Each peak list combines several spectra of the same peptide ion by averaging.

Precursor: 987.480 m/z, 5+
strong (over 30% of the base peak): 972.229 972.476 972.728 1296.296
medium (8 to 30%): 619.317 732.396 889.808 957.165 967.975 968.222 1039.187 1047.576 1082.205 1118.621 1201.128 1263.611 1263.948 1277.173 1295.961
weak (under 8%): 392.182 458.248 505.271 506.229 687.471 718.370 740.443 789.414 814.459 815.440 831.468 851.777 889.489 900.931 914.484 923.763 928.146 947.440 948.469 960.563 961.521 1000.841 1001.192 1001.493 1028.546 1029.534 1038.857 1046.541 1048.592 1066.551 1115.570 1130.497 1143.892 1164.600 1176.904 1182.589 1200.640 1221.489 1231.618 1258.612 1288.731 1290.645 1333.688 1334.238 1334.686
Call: VQYDLIVTN[+0.9840]PPYVDAEDMSDLPN[+0.9840]EYRHEPELGLASGTDGLKLTR (high, 90%)
PTMs: deamidation on N9 and deamidation on N23
Backbone bonds with an ion: 20 of 43
Order not fixed by the main ion series: V1-D4, Y12-A15, L21-E28, P29-L31, G32-L33, G36-D38, G39-R44
Assigned peaks: 392.182 is internal-YDL, 505.271 is internal-YDLI, 506.229 is b(4), 619.317 is b(5), 687.471 is y(6), 732.396 is b(6), 814.459 is y(16)^2, 831.468 is b(7), 889.808 is y(24)^3, 914.484 is b(8)-H2O, 928.146 is y(25)^3, 957.165 is y(26)^3, 960.563 is y(9), 1000.841 is y(27)^3, 1001.192 is y(27)^3 iso1, 1029.534 is b(9)-H2O, 1039.187 is y(28)^3, 1047.576 is b(9), 1048.592 is b(9) iso1, 1082.205 is y(29)^3, 1118.621 is y(11), 1231.618 is y(33)^3, 1263.948 is y(34)^3, 1288.731 is y(13), 1296.296 is b(34)^3, 1334.238 is y(24)^2, 1334.686 is y(36)^3

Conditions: The specimen is from Escherichia coli. Frag. method: HCD.